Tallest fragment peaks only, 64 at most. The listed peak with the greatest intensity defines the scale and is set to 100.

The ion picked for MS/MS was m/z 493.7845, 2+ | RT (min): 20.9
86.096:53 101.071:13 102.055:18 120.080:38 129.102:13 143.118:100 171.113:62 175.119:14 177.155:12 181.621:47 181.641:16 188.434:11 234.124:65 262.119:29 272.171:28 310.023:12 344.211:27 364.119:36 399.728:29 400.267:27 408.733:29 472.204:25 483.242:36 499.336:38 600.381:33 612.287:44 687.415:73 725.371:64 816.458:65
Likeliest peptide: GLESTVKPR
Conf.: very high, 99%
Close rivals: none in contention
Modifications: none; Molecular formula: C42H75N13O14; Monoisotopic mass: 985.5556 Da; Mass error: -1.2 ppm; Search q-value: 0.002; Termini: one end was not made by the enzyme; Residues the ladder does not order: G1-L2
What each peak is: 143.118 [a2], 687.415 [y6], 816.458 [y7], 171.113 [b2], 86.096 [immonium L/I], 499.336 [y4], 600.381 [y5], 408.733 [y7^2], 399.728 [y7-H2O^2], 272.171 [y2], 400.267 [y3], 344.211 [y6^2], 102.055 [immonium E], 175.119 [y1]

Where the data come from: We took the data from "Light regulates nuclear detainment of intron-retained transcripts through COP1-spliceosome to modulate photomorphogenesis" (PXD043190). The sample derives from Arabidopsis thaliana. Experimental condition: genotype: DCS1 overexpression (YFP tag); treatment: immunoprecipitation bait DCS1 (YFP tag). Protease for the digest: trypsin. Fragmentation was carried out by HCD, with Orbitrap Fusion as the instrument.